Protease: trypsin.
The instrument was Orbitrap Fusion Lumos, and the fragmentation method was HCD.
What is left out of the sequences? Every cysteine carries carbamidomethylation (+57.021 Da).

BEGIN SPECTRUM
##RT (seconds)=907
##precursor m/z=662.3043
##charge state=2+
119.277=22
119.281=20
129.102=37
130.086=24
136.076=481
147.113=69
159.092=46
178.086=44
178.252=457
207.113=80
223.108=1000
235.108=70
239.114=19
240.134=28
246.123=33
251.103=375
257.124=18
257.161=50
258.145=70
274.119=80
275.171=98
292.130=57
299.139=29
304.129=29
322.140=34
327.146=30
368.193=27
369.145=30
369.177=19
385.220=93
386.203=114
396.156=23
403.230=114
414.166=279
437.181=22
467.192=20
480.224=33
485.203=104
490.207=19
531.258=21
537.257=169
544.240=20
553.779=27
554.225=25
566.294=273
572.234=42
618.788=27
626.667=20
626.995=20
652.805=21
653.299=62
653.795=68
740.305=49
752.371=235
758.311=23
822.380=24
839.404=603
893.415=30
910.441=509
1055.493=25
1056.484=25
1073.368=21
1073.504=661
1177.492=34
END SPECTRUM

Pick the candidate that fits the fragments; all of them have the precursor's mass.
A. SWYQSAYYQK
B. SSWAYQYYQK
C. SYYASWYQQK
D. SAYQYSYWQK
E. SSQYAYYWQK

C. Matched b and y ions by option: 6 for A, 4 for B, 16 for C, 5 for D and 4 for E.

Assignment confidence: high, 99%
Peaks accounted for:
147.11: y1
275.17: y2
403.23: y3
566.29: y4
752.37: y5
839.40: y6
910.44: y7
1073.50: y8
537.26: y8^2
618.79: y9^2
251.10: b2
414.17: b3
485.20: b4
572.23: b5
758.31: b6
1177.49: b9
129.10: y1-H2O
130.09: y1-NH3
257.16: y2-H2O
258.15: y2-NH3
385.22: y3-H2O
386.20: y3-NH3
822.38: y6-NH3
893.42: y7-NH3
1055.49: y8-H2O
1056.48: y8-NH3
396.16: b3-H2O
467.19: b4-H2O
554.23: b5-H2O
740.31: b6-H2O
223.11: a2
544.24: a5
653.30: parent-H2O^2
653.80: parent-NH3^2
207.11: internal YA-CO
235.11: internal YA
246.12: internal SW-CO
257.12: internal QQ
274.12: internal SW
292.13: internal YQ
304.13: internal YAS-H2O
322.14: internal YAS
437.18: internal SWY
136.08: Y immonium
159.09: W immonium